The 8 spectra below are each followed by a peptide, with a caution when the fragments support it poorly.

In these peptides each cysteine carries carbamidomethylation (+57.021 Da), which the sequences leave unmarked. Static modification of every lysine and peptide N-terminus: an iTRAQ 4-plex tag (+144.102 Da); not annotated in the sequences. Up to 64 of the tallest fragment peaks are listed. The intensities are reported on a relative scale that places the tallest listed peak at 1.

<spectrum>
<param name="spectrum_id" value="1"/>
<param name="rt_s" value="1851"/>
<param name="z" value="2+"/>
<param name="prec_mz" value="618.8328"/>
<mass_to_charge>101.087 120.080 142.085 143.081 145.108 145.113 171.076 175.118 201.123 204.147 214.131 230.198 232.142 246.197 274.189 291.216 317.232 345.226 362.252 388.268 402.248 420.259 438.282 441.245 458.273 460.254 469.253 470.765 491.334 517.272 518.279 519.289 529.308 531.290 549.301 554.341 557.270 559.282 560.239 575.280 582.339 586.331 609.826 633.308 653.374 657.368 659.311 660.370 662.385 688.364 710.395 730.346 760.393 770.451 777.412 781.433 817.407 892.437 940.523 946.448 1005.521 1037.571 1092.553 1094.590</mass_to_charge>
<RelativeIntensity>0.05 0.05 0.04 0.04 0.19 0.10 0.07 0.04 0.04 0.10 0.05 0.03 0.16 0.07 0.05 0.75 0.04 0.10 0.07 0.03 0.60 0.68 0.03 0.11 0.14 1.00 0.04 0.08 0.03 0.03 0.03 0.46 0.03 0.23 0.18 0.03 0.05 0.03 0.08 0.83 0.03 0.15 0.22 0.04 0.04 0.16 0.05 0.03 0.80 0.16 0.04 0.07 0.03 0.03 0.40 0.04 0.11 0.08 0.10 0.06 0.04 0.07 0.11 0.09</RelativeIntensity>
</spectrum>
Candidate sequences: {"SIDDLEEK": "99%"}
Mods: only the fixed ones | Error: +1.7 ppm | Bond coverage: 7 of 7
What each peak is:
204.15 → a1
232.14 → b1
274.19 → y1-NH3
291.22 → y1
317.23 → a2
345.23 → b2
402.25 → y2-H2O
420.26 → y2
460.25 → b3
531.29 → y3-H2O
549.30 → y3
557.27 → b4-H2O
575.28 → b4
609.83 → prec-H2O(2+)
660.37 → a5
662.39 → y4
688.36 → b5
760.39 → y5-NH3
777.41 → y5
817.41 → b6
892.44 → y6
946.45 → b7
1005.52 → y7

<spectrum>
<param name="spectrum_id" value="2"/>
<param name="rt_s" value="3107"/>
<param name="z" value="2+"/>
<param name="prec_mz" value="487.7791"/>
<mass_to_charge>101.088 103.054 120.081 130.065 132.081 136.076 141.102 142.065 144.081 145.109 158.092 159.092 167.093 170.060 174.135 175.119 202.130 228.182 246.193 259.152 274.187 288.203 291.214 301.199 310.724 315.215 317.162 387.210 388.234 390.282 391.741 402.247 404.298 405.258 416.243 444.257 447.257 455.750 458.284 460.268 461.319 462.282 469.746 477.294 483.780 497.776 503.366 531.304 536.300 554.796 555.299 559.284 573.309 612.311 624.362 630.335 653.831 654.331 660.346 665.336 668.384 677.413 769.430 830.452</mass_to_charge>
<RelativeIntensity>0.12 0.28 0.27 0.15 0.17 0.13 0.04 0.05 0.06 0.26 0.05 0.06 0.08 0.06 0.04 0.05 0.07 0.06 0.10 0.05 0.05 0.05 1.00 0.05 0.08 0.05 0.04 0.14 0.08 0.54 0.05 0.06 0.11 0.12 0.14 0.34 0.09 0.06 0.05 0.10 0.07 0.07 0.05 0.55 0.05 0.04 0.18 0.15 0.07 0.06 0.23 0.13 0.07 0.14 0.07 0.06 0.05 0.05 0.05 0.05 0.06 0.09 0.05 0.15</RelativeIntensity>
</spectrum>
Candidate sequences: {"GLEWLGR": "45%", "GLEWIGR": "45%"}
Leucine and isoleucine cannot be told apart here.
What each peak is (best match):
145.11 → tag ion
158.09 → y1-NH3
159.09 → Imm-W
174.14 → a1
175.12 → y1
202.13 → b1
315.22 → b2
444.26 → b3
531.30 → y4
630.34 → b4
660.35 → y5

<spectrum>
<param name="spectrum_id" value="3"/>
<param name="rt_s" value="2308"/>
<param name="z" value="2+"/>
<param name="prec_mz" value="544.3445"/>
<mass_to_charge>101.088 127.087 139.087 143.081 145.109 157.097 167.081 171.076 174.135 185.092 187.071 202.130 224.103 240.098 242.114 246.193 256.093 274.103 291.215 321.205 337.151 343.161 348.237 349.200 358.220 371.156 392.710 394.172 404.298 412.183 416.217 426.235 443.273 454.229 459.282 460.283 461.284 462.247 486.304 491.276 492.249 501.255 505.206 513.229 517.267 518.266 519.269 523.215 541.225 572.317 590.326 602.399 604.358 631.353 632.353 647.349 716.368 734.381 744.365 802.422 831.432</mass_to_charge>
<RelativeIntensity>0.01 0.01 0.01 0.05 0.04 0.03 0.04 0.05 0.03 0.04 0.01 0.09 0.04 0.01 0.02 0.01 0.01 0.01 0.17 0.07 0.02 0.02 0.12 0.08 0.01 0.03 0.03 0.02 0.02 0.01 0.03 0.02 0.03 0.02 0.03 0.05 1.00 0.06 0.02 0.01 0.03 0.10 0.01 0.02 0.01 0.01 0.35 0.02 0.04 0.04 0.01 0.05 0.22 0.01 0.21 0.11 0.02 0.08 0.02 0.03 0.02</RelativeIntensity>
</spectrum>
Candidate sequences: {"VLEPTLK": "90%"}
Mods: only the fixed ones | Error: -13.6 ppm | Bond coverage: 3 of 6
What each peak is:
145.11 → tag ion
291.22 → y1
404.30 → y2
486.30 → b3
602.40 → y4

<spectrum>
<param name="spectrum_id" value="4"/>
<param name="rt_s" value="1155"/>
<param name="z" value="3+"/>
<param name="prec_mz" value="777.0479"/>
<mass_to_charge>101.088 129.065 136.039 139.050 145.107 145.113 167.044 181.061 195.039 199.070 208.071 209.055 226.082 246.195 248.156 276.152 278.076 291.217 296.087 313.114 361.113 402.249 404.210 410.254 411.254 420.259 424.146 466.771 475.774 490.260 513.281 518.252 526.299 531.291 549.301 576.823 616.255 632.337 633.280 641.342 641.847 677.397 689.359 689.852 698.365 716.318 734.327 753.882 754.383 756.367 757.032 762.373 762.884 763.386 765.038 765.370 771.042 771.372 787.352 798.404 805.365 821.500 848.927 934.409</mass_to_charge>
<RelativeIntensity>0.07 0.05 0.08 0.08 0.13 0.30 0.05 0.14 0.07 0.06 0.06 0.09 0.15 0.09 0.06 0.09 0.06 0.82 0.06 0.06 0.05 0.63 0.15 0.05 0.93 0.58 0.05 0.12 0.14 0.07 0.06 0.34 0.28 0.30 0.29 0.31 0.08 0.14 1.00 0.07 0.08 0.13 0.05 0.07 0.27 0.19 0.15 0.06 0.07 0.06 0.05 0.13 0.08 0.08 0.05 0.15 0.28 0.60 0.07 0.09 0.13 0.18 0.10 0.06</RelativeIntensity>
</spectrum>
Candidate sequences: {"MQNDTAENETTEKEEK": "99%"}
Mods: only the fixed ones | Error: +4.4 ppm | Bond coverage: 15 of 15
What each peak is:
248.16 → a1
276.15 → b1
291.22 → y1
402.25 → y2-H2O
404.21 → b2
411.25 → y4(2+)
420.26 → y2
466.77 → y5-H2O(2+)
475.77 → y5(2+)
490.26 → a3
518.25 → b3
526.30 → y6(2+)
531.29 → y3-H2O
549.30 → y3
576.82 → y7(2+)
616.26 → b4-NH3
632.34 → y8-H2O(2+)
633.28 → b4
641.34 → y8(2+)
641.85 → y8(2+) isotope
689.36 → y9-H2O(2+)
689.85 → y9-NH3(2+)
698.37 → y9(2+)
716.32 → b5-H2O
734.33 → b5
753.88 → y10-H2O(2+)
754.38 → y10-H2O(2+) isotope
762.88 → y10(2+)
763.39 → y10(2+) isotope
771.04 → prec-H2O(3+)
771.37 → prec-NH3(3+)
787.35 → b6-H2O
798.40 → y11(2+)
805.37 → b6
821.50 → y4
848.93 → y12(2+)
934.41 → b7

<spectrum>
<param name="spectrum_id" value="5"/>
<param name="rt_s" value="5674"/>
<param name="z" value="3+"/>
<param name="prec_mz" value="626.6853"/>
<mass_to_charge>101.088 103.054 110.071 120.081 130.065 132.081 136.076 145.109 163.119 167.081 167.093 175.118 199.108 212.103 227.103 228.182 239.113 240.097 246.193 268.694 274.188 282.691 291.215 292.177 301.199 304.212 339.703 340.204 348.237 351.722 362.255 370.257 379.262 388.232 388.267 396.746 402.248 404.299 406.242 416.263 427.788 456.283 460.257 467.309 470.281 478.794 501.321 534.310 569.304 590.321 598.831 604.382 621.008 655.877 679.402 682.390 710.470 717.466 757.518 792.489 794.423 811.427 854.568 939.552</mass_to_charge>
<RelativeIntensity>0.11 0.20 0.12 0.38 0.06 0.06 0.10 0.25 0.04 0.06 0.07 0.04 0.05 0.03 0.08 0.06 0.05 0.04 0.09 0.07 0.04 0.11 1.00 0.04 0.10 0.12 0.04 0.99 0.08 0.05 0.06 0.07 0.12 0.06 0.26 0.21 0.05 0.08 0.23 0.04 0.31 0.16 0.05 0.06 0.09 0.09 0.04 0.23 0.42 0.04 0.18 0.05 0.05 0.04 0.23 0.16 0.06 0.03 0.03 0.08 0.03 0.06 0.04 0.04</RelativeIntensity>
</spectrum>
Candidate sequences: {"FKDIFQEIYDK": "99%"}
Mods: only the fixed ones | Error: +2.2 ppm | Bond coverage: 10 of 10
What each peak is:
120.08 → Imm-F
136.08 → Imm-Y
145.11 → tag ion
274.19 → y1-NH3
282.69 → b2(2+)
291.22 → y1
292.18 → b1
340.20 → b3(2+)
388.23 → y2-H2O
396.75 → b4(2+)
406.24 → y2
470.28 → b5(2+)
534.31 → b6(2+)
569.30 → y3
590.32 → b7-NH3(2+)
598.83 → b7(2+)
621.01 → prec-NH3(3+)
679.40 → b3
682.39 → y4
792.49 → b4
794.42 → b10(2+)
811.43 → y5
939.55 → b5

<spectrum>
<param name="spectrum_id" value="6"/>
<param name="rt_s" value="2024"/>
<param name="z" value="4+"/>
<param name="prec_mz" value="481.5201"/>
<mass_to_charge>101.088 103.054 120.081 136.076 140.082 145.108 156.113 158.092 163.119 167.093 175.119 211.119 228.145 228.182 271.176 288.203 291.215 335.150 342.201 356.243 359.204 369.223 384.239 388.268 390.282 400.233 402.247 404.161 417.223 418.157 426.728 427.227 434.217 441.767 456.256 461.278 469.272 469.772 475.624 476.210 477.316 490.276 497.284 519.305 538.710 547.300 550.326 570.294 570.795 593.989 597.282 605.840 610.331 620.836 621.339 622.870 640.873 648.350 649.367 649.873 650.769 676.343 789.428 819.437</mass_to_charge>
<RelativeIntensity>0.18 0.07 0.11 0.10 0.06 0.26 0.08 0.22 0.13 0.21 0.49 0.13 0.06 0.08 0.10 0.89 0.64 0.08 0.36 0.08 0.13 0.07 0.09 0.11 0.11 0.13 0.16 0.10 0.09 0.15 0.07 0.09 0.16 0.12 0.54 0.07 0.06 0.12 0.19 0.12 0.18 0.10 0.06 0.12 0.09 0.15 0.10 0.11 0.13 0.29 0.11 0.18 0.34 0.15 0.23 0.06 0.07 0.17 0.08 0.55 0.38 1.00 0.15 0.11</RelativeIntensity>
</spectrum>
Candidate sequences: {"SVSPLRPETEARPPSR": "90%"}
Mods: only the fixed ones | Error: +3.0 ppm | Bond coverage: 6 of 15
What each peak is:
145.11 → tag ion
158.09 → y1-NH3
175.12 → y1
342.20 → y6(2+)
359.20 → y3
400.23 → b3-H2O
456.26 → y4
497.28 → b4-H2O
570.29 → y10(2+)
570.80 → y10(2+) isotope
620.84 → b10(2+)
621.34 → b10(2+) isotope
648.35 → y11(2+)

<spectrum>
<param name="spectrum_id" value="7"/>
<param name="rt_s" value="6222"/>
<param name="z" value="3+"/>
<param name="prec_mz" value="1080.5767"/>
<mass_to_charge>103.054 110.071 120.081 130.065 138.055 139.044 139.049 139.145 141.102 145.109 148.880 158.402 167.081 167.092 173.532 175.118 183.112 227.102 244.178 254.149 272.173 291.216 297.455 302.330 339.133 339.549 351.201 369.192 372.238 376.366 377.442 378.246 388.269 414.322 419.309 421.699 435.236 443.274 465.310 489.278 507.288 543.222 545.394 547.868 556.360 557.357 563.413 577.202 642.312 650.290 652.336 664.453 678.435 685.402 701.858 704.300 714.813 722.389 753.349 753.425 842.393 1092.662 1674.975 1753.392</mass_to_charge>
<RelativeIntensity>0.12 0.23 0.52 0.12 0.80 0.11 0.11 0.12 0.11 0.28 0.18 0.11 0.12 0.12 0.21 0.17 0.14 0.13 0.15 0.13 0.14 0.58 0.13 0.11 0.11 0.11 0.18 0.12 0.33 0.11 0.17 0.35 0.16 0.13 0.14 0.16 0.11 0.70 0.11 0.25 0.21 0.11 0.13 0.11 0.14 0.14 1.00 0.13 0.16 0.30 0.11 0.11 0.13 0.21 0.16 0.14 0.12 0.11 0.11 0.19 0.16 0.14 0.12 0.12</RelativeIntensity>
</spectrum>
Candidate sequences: {"VQALEEANNDLENKIQDWYDKK": "90%"}
Mods: only the fixed ones | Error: +3.9 ppm | Bond coverage: 8 of 21
What each peak is:
145.11 → tag ion
244.18 → b1
291.22 → y1
372.24 → b2
443.27 → b3
556.36 → b4
563.41 → y2
678.44 → y3
685.40 → b5

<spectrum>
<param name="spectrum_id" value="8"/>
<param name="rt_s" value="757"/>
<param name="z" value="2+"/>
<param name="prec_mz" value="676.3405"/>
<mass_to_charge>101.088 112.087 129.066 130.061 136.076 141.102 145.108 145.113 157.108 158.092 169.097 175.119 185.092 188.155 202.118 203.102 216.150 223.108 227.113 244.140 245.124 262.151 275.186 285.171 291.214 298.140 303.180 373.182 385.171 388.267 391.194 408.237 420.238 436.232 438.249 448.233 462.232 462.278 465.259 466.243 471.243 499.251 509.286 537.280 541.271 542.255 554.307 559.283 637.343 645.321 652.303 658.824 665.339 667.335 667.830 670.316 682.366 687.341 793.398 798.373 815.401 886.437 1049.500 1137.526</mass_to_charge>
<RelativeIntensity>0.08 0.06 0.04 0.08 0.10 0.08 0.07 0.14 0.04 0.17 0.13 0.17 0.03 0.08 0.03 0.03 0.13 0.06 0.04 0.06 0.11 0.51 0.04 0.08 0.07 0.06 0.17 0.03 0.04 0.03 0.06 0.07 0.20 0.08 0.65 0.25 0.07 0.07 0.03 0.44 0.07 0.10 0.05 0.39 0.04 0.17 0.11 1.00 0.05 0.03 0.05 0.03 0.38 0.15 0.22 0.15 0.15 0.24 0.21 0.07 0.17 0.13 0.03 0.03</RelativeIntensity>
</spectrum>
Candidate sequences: {"ASYAQQPAESR": "99%"}
Mods: only the fixed ones | Error: +1.1 ppm | Bond coverage: 10 of 10
What each peak is:
112.09 → Imm-R-NH3
136.08 → Imm-Y
141.10 → int. PA-CO
145.11 → tag ion
157.11 → y1-H2O
158.09 → y1-NH3
169.10 → int. PA
175.12 → y1
188.16 → a1
216.15 → b1
244.14 → y2-H2O
245.12 → y2-NH3
262.15 → y2
275.19 → a2
285.17 → b2-H2O
298.14 → int. PAE
303.18 → b2
373.18 → y3-H2O
385.17 → int. PAES
391.19 → y3
438.25 → a3
448.23 → b3-H2O
462.23 → y4
466.24 → b3
509.29 → a4
537.28 → b4
541.27 → y5-H2O
542.26 → y5-NH3
559.28 → y5
637.34 → a5
665.34 → b5
667.34 → prec-H2O(2+)
667.83 → prec-NH3(2+)
670.32 → y6-NH3
687.34 → y6
793.40 → b6
798.37 → y7-NH3
815.40 → y7
886.44 → y8
1049.50 → y9

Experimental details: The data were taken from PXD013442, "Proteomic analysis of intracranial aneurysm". The specimen is from Homo sapiens. Sample conditions: material: brain vessel tissue; groups in itraq mix: control and three intracranial aneurysm subgroups (pooled). Protein cleavage by trypsin. For these measurements the instrument was LTQ Orbitrap and fragmentation was done by HCD.